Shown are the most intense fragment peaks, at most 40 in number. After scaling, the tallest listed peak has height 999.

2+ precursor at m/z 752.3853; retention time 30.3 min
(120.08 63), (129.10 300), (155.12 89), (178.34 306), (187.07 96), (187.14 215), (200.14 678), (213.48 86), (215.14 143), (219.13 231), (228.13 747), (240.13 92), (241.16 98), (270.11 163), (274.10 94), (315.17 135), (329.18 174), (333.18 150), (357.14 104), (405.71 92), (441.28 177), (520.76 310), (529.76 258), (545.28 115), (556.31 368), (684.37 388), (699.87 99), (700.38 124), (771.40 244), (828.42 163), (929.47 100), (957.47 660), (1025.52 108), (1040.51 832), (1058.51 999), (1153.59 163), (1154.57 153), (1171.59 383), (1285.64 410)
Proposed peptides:
  KQALDGASGETINLS (99%)
Mods: none | Molecular formula: C62H106N18O25 | Matched intensity: 86% | Cleavages seen: 10 of 14 | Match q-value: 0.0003 | Observed mass: 1502.756 Da
Fragment matches: [(187.07, "internal GE"), (187.14, "internal TI-28"), (200.14, "internal IN-28"), (215.14, "internal TI"), (219.13, "y2"), (228.13, "internal IN"), (240.13, "b2-17"), (274.10, "internal SGE"), (315.17, "y3-18"), (329.18, "internal TIN"), (333.18, "y3"), (405.71, "b9-18(2+)"), (441.28, "b4"), (520.76, "b11-18(2+)"), (529.76, "b11(2+)"), (556.31, "b5"), (684.37, "b7"), (699.87, "b14(2+)"), (700.38, "b14(2+) M+1"), (771.40, "b8"), (828.42, "b9"), (929.47, "a10"), (957.47, "b10"), (1040.51, "b11-18"), (1058.51, "b11"), (1153.59, "b12-18"), (1154.57, "b12-17"), (1171.59, "b12"), (1285.64, "b13")]

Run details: Biological source: Arabidopsis thaliana. The sample: treatment: anti-FLAG immunoprecipitation. Cleaved with trypsin. MS/MS on Orbitrap Fusion Lumos, fragmentation by HCD.